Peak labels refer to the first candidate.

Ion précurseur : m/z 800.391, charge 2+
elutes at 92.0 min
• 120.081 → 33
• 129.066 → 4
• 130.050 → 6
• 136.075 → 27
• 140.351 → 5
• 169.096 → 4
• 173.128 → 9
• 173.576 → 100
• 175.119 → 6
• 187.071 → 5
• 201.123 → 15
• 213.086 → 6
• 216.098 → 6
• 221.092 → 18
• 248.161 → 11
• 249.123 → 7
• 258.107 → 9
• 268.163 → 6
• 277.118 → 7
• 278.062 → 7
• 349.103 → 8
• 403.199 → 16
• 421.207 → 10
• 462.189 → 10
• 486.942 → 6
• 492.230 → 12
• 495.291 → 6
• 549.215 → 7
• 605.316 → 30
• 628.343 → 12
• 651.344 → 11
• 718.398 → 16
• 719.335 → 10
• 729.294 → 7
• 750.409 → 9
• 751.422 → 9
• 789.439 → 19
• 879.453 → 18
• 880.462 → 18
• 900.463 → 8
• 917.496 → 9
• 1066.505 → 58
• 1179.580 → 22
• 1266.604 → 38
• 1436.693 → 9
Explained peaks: 248.161 y2+ +TK, 492.230 y4+ +DE, 605.316 y5+ +L, 718.398 y6+ +I, 789.439 y7+ +A, 917.496 y8+ +Q, 1066.505 y9+ +C(mmts), 1179.580 y10+ +L, 1266.604 y11+ +S, 1436.693 y13+ +GI, 221.092 b2+ +YG, 421.207 b4+ +IS, 900.463 y8-NH3+, 403.199 b4-H2O+, 173.128 internal IS-CO, 201.123 internal IS, 278.062 internal C(mmts)Q, 349.103 internal C(mmts)QA, 136.075 immonium Y
Peptide matches:
1. YGISLC(mmts)QAILDETK (99%)
Intensity explained: 51%
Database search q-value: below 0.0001
Protein match: Annexin A1 (Anxa1, P10107)
Order not fixed by the main ion series: D11-E12, T13-K14

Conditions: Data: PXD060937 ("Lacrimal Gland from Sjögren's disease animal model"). The origin of the sample is Mus musculus. Conditions of this sample: material: lacrimal gland; strain: NOR/LtJ (NOD-derived); health: Sjögren's disease model (dry eye); time: 38 weeks of age; extract: urea lysate, S-Trap tryptic digest. Proteins were proteolysed with trypsin. The spectra come from Orbitrap Fusion ETD, and fragmentation was by HCD.